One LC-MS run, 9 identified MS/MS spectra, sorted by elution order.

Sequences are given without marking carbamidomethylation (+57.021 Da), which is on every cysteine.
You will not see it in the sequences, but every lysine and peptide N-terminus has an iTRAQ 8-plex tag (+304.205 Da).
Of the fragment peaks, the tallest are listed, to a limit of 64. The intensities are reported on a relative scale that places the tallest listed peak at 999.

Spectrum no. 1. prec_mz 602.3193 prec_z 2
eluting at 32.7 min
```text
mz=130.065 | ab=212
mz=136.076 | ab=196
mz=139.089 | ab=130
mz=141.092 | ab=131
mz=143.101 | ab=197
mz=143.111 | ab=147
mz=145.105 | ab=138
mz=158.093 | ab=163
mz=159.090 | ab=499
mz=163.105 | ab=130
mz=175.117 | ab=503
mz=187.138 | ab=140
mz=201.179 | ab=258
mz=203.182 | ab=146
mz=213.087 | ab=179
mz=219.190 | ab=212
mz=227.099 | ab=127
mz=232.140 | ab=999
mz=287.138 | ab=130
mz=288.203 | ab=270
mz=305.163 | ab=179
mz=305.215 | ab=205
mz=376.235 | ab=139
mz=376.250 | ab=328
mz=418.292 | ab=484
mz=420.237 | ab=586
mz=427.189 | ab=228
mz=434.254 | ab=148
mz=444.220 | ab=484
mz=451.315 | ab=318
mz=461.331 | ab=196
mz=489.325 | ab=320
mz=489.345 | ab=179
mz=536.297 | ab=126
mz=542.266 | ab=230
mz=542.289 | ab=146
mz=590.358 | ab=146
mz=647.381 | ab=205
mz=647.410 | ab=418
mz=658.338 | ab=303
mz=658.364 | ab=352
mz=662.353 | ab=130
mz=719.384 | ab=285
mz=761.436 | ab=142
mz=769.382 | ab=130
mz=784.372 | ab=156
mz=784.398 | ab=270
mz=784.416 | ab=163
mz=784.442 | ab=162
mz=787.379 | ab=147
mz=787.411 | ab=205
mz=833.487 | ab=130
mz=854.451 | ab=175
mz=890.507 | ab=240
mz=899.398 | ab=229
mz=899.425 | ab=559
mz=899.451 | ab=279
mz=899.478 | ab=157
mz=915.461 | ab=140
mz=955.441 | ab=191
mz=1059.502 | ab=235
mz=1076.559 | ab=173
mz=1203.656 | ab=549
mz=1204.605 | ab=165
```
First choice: DLEGYFR, 0.85
Ions assigned:
175.117 → y1
542.266 → y4
784.398 → y6
420.237 → b1
662.353 → b3
719.384 → b4
158.093 → y1-NH3
305.163 → y2-NH3
136.076 → immonium Y

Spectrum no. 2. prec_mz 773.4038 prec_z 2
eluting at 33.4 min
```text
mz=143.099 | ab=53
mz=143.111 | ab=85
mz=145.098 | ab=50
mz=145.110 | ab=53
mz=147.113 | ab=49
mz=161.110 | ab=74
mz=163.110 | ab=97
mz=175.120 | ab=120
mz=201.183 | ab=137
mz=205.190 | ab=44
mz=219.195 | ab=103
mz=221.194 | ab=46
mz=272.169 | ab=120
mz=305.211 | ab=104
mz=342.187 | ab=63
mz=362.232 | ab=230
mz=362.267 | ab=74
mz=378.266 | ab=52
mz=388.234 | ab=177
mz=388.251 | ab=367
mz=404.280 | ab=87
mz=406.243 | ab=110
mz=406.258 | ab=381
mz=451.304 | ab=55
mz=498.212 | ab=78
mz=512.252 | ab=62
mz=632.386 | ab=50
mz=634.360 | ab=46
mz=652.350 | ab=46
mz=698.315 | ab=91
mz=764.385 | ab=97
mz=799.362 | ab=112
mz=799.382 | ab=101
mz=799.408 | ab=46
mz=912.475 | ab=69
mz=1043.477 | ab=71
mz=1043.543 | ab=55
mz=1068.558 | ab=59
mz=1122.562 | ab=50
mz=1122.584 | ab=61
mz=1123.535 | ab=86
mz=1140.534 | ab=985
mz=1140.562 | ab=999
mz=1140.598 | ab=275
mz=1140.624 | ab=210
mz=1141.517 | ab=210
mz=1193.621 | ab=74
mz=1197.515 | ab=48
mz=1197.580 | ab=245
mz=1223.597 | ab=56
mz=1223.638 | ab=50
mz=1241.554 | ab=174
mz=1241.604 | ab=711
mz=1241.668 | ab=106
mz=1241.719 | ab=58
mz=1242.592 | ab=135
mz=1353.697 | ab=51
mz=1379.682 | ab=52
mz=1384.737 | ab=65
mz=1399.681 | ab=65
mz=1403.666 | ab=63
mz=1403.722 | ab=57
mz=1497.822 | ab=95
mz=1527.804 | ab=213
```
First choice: TPMLTSIYCR, 0.99
Ions assigned:
175.120 → y1
498.212 → y3
698.315 → y5
799.382 → y6
912.475 → y7
1140.562 → y9
406.258 → b1
634.360 → b3
1122.562 → y9-H2O
1123.535 → y9-NH3
1353.697 → b9-H2O
378.266 → a1
342.187 → int(PML)

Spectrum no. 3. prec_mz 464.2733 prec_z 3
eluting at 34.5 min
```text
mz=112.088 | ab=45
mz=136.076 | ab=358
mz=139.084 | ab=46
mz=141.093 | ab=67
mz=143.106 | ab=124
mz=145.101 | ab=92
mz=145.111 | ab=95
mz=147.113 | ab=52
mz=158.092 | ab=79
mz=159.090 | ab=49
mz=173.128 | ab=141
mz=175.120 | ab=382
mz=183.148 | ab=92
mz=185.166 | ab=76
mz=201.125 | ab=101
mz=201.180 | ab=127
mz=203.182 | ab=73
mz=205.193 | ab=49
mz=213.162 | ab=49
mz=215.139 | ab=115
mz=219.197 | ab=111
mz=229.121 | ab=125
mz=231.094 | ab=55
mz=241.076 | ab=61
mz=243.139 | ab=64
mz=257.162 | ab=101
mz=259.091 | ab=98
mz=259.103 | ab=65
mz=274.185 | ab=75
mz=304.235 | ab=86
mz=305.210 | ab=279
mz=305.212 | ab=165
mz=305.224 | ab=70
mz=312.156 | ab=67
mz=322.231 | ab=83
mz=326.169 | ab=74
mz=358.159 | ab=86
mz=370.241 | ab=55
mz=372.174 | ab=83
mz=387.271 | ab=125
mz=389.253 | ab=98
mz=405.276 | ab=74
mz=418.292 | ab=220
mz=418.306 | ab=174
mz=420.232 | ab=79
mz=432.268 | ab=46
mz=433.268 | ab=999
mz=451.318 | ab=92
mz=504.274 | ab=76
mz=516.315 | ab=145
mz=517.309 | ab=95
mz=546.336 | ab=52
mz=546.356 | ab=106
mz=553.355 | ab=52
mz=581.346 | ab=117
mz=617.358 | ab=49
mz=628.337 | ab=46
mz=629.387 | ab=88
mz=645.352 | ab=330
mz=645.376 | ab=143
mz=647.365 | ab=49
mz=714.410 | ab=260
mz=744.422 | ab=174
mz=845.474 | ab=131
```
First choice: QITVEELVR, 0.99
Ions assigned:
175.120 → y1
274.185 → y2
387.271 → y3
516.315 → y4
645.352 → y5
744.422 → y6
845.474 → y7
433.268 → b1
546.356 → b2
158.092 → y1-NH3
257.162 → y2-NH3
370.241 → y3-NH3
628.337 → y5-NH3
629.387 → b3-H2O
405.276 → a1
358.159 → int(VEE)
372.174 → int(EEL)
112.088 → immonium R-NH3
305.212 → cleaved tag

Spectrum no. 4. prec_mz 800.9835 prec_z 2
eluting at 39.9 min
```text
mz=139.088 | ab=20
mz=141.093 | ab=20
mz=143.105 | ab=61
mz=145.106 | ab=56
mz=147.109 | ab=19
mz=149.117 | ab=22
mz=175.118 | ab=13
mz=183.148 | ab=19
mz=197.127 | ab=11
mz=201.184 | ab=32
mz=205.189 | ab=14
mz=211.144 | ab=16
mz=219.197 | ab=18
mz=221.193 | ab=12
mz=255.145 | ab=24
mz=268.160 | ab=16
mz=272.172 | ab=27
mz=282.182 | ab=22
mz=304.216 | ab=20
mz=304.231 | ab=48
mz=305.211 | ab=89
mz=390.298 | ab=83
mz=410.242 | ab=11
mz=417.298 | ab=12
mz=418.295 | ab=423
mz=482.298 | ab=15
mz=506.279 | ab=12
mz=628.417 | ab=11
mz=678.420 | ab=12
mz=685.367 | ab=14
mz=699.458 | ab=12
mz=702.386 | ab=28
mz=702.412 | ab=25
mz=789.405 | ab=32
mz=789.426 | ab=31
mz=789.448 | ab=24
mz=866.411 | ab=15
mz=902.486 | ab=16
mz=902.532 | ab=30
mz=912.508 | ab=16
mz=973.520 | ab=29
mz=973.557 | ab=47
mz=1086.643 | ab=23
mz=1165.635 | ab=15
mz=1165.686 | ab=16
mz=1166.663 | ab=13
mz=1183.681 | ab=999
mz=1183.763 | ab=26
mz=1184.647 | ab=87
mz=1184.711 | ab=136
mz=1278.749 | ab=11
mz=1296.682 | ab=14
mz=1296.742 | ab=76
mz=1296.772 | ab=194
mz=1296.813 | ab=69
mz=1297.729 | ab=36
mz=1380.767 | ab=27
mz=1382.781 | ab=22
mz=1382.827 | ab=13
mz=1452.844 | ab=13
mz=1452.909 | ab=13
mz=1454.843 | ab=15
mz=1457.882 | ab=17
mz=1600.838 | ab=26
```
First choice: LPLAISPVAYPR, 0.99
Ions assigned:
175.118 → y1
272.172 → y2
506.279 → y4
702.386 → y6
789.426 → y7
973.557 → y9
1086.643 → y10
1183.681 → y11
418.295 → b1
699.458 → b4
255.145 → y2-NH3
685.367 → y6-NH3
1165.686 → y11-H2O
1166.663 → y11-NH3
390.298 → a1
183.148 → int(PL-CO)
197.127 → int(PV)
211.144 → int(PL)
282.182 → int(PLA)
482.298 → int(PLAIS)
305.211 → cleaved tag

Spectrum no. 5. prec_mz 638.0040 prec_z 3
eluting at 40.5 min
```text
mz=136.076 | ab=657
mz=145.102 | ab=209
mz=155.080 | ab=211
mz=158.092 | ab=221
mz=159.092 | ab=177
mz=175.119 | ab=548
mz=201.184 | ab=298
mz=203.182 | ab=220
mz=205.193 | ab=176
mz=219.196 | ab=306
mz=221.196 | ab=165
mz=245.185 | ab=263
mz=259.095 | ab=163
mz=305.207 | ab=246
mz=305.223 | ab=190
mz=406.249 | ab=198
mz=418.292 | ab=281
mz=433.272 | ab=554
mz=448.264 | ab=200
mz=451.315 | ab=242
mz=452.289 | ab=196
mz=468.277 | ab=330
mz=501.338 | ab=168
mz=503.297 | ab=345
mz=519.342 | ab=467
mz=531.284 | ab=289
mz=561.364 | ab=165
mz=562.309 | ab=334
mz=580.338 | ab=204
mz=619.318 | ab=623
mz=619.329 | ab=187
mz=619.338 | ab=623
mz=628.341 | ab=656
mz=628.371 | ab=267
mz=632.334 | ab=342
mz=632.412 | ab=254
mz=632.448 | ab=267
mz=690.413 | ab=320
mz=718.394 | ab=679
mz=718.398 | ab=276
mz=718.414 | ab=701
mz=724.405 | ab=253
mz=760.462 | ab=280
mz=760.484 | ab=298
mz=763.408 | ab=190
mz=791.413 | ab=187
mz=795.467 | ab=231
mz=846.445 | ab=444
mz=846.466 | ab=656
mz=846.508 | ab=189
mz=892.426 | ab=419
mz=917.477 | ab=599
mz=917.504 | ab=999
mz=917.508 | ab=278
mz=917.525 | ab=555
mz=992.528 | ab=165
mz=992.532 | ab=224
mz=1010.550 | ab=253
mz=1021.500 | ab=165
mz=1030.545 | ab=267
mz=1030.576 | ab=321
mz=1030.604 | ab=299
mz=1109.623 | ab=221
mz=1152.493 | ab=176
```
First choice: TLLQMEEMESQIR, 0.90
Ions assigned:
175.119 → y1
503.297 → y4
632.334 → y5
892.426 → y7
1152.493 → y9
519.342 → b2
760.484 → b4
158.092 → y1-NH3
501.338 → b2-H2O

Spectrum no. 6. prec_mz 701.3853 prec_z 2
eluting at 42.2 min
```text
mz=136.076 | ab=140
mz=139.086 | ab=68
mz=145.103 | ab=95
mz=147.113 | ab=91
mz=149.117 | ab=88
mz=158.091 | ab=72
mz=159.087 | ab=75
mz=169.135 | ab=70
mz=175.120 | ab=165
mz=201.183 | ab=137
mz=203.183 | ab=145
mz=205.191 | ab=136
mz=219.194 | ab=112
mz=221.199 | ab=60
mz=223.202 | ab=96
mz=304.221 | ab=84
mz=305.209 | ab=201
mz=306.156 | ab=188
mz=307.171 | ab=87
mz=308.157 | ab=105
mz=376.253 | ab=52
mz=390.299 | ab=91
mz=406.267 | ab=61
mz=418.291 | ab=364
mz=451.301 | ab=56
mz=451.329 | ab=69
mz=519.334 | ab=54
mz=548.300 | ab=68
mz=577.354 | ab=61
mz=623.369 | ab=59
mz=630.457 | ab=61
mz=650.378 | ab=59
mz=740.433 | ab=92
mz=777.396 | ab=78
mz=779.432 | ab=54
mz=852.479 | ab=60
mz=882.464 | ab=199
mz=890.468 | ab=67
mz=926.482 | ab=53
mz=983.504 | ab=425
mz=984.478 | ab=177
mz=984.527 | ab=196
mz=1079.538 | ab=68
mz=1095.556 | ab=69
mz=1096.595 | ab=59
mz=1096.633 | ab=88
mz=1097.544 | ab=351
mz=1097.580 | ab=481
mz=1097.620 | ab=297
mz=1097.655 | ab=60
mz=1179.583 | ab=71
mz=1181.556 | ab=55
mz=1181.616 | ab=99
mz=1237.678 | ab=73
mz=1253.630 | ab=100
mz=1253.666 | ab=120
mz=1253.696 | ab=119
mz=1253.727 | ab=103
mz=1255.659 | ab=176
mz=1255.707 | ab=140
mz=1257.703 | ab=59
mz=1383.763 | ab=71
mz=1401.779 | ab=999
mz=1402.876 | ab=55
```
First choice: TLMEFITSR, 0.90
Ions assigned:
175.120 → y1
406.267 → b1
519.334 → b2
650.378 → b3
779.432 → b4
926.482 → b5
158.091 → y1-NH3

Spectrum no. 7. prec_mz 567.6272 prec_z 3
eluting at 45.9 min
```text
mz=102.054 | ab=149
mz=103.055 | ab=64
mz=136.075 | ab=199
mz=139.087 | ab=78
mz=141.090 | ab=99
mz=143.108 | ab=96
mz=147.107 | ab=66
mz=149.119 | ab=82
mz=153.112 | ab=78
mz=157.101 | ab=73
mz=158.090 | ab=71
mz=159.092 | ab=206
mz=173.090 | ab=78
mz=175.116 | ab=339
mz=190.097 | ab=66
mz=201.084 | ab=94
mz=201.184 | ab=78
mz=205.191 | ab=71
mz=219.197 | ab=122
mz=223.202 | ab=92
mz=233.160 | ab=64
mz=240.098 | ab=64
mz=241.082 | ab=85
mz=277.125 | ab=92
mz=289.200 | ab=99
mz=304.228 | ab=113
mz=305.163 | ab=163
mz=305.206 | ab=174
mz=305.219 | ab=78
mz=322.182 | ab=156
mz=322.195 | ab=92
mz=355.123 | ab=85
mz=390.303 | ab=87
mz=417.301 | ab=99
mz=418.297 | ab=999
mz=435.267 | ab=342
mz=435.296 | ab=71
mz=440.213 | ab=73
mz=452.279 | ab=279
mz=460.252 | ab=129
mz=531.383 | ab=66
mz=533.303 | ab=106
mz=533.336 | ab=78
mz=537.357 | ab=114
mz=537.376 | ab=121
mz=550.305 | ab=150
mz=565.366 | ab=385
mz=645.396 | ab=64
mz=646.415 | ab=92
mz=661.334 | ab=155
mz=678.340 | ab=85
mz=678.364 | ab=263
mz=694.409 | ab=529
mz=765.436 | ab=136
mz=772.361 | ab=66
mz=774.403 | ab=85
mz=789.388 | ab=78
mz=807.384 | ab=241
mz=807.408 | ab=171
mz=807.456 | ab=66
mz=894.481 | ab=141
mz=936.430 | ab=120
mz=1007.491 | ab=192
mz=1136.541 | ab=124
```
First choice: LFEAEEQDLFR, 0.99
Ions assigned:
175.116 → y1
322.182 → y2
435.267 → y3
550.305 → y4
678.364 → y5
807.408 → y6
936.430 → y7
1007.491 → y8
1136.541 → y9
418.297 → b1
565.366 → b2
694.409 → b3
765.436 → b4
894.481 → b5
158.090 → y1-NH3
305.163 → y2-NH3
661.334 → y5-NH3
789.388 → y6-H2O
390.303 → a1
537.376 → a2
102.054 → immonium E

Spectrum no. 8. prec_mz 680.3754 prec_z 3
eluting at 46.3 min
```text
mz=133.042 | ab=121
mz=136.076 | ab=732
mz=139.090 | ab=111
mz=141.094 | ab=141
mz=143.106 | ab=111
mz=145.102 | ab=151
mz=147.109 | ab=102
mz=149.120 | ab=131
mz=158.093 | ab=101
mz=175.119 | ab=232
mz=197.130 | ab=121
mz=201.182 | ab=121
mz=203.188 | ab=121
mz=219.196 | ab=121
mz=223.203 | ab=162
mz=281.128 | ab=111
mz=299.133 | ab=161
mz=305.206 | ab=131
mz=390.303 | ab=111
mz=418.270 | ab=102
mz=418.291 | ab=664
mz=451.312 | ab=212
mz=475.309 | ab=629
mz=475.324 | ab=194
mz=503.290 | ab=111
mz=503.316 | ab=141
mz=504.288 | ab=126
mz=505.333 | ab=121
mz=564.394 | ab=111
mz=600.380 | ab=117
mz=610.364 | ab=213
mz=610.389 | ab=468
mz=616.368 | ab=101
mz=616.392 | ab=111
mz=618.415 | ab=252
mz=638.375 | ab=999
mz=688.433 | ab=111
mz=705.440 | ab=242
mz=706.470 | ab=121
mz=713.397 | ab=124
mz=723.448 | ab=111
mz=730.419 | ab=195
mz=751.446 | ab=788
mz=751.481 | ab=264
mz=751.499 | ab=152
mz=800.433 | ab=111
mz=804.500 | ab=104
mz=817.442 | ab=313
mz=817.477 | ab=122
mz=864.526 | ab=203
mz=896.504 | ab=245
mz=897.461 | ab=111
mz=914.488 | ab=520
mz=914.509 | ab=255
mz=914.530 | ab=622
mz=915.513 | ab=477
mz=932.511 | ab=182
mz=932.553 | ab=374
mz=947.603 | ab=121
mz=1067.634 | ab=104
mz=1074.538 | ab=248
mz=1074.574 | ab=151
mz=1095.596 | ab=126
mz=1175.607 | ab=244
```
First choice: LGYILTCPSNLGTGLR, 0.99
Ions assigned:
175.119 → y1
503.290 → y5
616.368 → y6
730.419 → y7
817.442 → y8
914.509 → y9
1074.538 → y10
1175.607 → y11
418.291 → b1
475.324 → b2
638.375 → b3
158.093 → y1-NH3
713.397 → y7-NH3
800.433 → y8-NH3
896.504 → y9-H2O
947.603 → b6-H2O
390.303 → a1
610.389 → a3
299.133 → int(PSN)
133.042 → immonium C(cam)
136.076 → immonium Y

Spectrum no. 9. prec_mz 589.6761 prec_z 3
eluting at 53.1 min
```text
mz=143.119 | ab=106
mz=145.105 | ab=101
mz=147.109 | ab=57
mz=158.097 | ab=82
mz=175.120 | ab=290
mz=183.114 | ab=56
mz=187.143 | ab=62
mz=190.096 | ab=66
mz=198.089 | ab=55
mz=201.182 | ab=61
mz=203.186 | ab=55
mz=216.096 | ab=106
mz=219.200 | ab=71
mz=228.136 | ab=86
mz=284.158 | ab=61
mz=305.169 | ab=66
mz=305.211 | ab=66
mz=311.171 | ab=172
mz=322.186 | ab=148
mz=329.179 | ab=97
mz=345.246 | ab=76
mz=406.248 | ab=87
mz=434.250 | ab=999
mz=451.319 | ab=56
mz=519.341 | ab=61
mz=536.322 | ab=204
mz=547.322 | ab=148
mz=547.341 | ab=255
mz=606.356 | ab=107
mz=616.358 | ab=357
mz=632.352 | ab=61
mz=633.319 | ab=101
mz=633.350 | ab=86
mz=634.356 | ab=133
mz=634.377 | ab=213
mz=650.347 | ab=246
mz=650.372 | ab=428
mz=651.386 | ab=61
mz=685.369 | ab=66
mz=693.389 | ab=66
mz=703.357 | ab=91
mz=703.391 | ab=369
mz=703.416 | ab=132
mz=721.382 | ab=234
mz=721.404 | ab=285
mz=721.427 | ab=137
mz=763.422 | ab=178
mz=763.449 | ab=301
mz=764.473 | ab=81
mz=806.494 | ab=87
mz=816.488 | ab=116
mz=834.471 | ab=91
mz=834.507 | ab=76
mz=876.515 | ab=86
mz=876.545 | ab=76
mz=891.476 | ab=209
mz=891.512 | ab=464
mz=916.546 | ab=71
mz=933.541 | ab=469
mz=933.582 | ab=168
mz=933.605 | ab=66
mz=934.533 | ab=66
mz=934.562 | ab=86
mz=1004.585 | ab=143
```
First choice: ELSSLGLLNTLFR, 0.99
Ions assigned:
175.120 → y1
322.186 → y2
536.322 → y4
650.372 → y5
763.449 → y6
876.515 → y7
933.541 → y8
434.250 → b1
547.341 → b2
634.377 → b3
721.404 → b4
834.471 → b5
891.512 → b6
1004.585 → b7
632.352 → y5-H2O
616.358 → b3-H2O
703.391 → b4-H2O
816.488 → b5-H2O
519.341 → a2
806.494 → a5
228.136 → int(LN)
305.211 → cleaved tag

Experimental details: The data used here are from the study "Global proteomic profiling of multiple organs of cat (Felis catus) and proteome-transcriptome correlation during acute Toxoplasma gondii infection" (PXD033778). Species: Felis catus. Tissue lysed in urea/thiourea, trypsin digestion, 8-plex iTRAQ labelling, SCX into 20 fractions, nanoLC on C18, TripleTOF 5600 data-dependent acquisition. Sample conditions: time: 7 days post-infection. Proteins were proteolysed with trypsin. MS instrument: TripleTOF 5600.